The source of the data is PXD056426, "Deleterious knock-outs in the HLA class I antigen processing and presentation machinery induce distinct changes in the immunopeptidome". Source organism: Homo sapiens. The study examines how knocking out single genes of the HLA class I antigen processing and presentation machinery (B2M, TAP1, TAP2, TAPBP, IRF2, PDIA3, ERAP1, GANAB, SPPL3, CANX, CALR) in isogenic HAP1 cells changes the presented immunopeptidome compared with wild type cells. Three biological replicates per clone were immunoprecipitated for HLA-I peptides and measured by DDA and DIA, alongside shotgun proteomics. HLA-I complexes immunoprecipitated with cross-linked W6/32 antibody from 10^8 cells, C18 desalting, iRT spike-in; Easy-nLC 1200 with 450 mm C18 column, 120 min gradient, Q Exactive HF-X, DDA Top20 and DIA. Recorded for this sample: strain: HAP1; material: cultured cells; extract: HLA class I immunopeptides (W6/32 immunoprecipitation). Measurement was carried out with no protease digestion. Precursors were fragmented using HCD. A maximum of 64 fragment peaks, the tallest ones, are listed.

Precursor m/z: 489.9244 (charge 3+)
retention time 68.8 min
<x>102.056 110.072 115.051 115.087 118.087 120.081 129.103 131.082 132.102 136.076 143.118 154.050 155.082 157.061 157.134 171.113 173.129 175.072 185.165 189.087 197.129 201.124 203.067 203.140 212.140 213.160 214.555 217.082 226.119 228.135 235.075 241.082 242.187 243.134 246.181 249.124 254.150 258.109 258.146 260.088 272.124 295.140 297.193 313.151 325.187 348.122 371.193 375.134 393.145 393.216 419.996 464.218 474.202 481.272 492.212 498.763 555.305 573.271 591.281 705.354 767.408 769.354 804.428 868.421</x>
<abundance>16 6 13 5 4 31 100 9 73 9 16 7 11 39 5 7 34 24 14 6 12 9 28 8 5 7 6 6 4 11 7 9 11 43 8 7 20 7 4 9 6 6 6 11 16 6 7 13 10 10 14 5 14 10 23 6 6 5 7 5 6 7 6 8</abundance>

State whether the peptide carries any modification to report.
Yes; oxidation on M11.

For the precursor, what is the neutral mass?
A neutral mass of 1466.751 Da follows from (m/z − 1.00728) × 3.

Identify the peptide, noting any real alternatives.
  SDGVIKVFNDM[Oxidation]KV (0.99)

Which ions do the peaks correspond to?
mz,ion
120.08,Imm-F
203.07,b2
175.07,a2
393.22,y3
260.09,b3
868.42,y7
246.18,y2
769.35,y6
555.31,y9 2+
804.43,y7-CH4SO
498.76,y8 2+
705.35,y6-CH4SO
118.09,y1

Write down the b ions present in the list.
b2 and b3.

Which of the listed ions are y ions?
y1, y2, y3, y6, y7, y8 and y9.

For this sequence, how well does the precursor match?
theoretical_mz=489.9219; error=+5.1 ppm.

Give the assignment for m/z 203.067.
Ion: b2. m/z: 203.067. Corresponds to the first 2 residues (SD), charge 1+.